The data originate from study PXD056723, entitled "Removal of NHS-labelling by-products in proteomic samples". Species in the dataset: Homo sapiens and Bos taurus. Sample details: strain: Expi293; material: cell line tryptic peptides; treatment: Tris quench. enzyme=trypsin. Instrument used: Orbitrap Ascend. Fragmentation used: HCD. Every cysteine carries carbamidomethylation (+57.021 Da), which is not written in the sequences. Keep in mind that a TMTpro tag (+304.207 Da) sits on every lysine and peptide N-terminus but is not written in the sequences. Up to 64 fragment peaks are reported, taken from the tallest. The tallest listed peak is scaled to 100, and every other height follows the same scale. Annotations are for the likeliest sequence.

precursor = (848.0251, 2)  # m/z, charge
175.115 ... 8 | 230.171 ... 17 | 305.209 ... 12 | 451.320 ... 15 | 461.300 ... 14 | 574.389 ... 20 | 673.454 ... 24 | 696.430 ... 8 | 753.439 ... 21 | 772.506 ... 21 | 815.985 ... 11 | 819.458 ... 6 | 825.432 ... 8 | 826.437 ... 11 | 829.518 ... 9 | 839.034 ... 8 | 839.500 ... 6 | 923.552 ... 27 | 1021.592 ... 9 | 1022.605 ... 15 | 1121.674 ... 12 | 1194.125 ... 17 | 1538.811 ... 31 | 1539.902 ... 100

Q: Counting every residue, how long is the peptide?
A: 12 amino acid residues.

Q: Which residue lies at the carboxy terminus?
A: Lysine (K)

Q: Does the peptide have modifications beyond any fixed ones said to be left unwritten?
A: No, none to report.

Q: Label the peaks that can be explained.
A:
451.320 y1
696.430 y4
753.439 y5
923.552 y7
1022.605 y8
1121.674 y9
461.300 b2
574.389 b3
673.454 b4
839.034 parent-H2O^2

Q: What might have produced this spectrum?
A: GVLVVGIGSGTK, 99%

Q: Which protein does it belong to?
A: Pseudouridylate synthase TRUB1 (TRUB1, Q8WWH5, Homo sapiens), residues 126 to 137.

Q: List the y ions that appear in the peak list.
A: y1, y4, y5, y7, y8 and y9.

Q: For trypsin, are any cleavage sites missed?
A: The peptide contains none.

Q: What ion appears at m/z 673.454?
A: Ion b4 is the peak at m/z 673.454: the first 4 residues (GVLV), charge 1+.